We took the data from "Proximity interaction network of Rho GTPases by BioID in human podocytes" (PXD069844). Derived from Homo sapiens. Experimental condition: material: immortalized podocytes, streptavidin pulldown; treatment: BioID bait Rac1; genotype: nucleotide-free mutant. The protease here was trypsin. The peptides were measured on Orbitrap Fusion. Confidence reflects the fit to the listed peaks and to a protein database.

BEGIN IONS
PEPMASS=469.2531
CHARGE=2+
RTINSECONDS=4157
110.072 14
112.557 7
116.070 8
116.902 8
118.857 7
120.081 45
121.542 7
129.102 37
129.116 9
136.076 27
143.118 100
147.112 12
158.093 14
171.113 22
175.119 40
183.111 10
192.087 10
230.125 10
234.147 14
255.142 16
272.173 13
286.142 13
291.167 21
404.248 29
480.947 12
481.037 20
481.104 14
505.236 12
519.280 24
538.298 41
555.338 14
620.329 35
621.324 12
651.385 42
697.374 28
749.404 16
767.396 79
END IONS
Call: AVFTDLGSK
ID confidence: near certain
PTMs: none
Calculated monoisotopic mass: 936.4916 Da
Mass error: +0.0 ppm
Matched intensity: 51%
Protein's organism: Homo sapiens
Order not shown by the fragments: A1-V2
Peak assignments:
y1 147.11
y2 234.15
y3 291.17
y4 404.25
y5 519.28
y6 620.33
y7 767.40
b2 171.11
y1-H2O 129.10
a2 143.12
internal-DLG 286.14
imm(F) 120.08